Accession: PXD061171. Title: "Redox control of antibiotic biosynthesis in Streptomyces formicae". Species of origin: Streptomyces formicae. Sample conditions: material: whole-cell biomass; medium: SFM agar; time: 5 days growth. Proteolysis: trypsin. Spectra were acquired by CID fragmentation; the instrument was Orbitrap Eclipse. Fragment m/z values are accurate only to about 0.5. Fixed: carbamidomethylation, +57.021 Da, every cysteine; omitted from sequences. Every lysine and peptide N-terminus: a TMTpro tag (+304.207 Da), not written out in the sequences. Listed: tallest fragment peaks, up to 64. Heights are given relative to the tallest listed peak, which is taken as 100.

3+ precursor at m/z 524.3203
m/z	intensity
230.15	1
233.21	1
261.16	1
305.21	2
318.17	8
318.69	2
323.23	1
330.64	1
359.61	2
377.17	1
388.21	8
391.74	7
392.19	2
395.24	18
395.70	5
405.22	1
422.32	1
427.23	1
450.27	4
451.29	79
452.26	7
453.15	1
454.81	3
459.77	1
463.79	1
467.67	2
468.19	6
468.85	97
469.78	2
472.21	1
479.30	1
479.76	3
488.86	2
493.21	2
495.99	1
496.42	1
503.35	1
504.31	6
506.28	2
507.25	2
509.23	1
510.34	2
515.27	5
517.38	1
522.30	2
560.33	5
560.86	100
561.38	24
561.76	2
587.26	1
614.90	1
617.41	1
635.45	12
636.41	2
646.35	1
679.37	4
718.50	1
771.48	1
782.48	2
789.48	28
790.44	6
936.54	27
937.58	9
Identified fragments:
mz,ion
318.17,y3²⁺
391.74,y4²⁺
395.24,b5²⁺
451.29,y1
452.26,y1 M+1
468.85,b6²⁺
504.31,y2-H2O
560.86,b8²⁺
635.45,y3
636.41,y3 M+1
789.48,b5
790.44,b5 M+1
936.54,b6
937.58,b6 M+1
Proposed peptide: LGNEAFLAK (prob. 99%)
Molecular formula: C60[13C]14H121N13[15N]4O19
Theoretical neutral mass: 1569.9376 Da
Matched intensity: 77%
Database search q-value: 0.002
From protein: Valine--tRNA ligase (valS, A0ABY3WR93)
Protein positions: 835-843
Taxon: Streptomyces formicae
Stretches of unproven order: L1-A5, L7-A8